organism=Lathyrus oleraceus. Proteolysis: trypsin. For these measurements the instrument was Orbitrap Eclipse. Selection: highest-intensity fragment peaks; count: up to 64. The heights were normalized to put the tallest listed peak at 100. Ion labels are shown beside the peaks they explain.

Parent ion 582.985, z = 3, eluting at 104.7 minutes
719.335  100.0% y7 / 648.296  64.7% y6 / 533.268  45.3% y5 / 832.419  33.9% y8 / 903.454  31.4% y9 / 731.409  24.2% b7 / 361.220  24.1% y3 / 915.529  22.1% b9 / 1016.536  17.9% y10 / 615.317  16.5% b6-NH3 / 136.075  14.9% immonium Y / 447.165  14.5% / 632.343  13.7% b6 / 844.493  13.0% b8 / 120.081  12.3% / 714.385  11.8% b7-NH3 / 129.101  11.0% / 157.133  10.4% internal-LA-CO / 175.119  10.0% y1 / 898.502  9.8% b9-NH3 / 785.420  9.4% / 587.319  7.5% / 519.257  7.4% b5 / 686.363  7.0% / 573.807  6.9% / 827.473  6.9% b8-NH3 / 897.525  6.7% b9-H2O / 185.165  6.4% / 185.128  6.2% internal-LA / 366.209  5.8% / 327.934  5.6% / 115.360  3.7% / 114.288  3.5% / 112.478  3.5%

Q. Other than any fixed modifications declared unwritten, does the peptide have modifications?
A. The answer is no.

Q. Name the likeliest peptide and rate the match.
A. LGYANLVLAIADGDSVR (confidence 99%)

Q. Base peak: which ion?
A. Assignment for m/z 719.335: y7, i.e. the last 7 residues (ADGDSVR), charge 1+.

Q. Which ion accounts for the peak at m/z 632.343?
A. mz=632.343; ion=b6; description=the first 6 residues (LGYANL), charge 1+